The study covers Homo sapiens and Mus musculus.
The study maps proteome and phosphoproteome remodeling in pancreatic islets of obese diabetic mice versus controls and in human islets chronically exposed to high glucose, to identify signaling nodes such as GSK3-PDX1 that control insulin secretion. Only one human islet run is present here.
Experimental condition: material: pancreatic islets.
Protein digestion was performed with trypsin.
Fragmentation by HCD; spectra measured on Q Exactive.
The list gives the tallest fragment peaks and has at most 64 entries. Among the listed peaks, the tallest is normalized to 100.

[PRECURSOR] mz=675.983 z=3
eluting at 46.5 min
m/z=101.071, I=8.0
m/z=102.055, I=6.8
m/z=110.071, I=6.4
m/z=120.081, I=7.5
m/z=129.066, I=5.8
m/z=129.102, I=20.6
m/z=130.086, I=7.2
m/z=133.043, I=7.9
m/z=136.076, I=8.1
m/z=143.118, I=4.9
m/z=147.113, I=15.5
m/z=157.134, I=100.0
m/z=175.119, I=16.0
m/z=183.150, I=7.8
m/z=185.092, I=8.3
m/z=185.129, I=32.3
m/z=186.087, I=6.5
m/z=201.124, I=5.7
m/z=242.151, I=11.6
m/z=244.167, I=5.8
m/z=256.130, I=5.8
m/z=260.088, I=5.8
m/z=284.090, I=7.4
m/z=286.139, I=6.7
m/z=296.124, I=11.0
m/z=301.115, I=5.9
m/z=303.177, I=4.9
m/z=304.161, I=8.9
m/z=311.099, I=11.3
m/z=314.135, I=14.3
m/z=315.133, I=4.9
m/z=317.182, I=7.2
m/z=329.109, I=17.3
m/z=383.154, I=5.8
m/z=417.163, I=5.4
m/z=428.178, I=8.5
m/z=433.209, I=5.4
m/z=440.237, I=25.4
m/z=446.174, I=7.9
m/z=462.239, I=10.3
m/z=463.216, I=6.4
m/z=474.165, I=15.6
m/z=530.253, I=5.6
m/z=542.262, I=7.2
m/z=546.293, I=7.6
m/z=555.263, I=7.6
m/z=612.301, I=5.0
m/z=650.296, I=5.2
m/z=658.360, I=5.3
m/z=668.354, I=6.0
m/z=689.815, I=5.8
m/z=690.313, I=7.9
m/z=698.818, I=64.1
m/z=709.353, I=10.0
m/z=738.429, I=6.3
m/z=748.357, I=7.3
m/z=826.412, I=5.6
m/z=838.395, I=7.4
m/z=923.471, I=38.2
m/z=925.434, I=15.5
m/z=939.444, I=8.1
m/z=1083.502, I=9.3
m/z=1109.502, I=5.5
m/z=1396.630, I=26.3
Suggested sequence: AIGDSSVPSEC[Carbamidomethyl]PGTLDHQR
Reliability: secure
Alternative assignments: none
Formula: C82H132N26O32S; Explained intensity: 67%; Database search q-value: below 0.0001; Measured neutral mass: 2024.927 Da; Residues the ladder does not order: A1-I2, D4-S6, S9-E10, G13-T14
Fragment assignments:
a2 157.134
y12^2 698.818
y8 923.471
b2 185.129
y12 1396.630
y3 440.237
y1 175.119
internal PSEC[Carbamidomethyl] 474.165
b10-18 925.434
internal PSE 314.135
b3 242.151
internal PSE-18 296.124
y8^2 462.239
b8-18 709.353
y9 1083.502
internal PS 185.092
Q immonium 101.071
C(cam) immonium 133.043
y12-18^2 isotope 690.313
y4 555.263
y13^2 748.357
E immonium 102.055
internal IGD 286.139
H immonium 110.071
y5 668.354
internal GDS 260.088
y12-18^2 689.815
internal PGT 256.130
y7 826.412
y11^2 650.296
b7-18 612.301
y2 303.177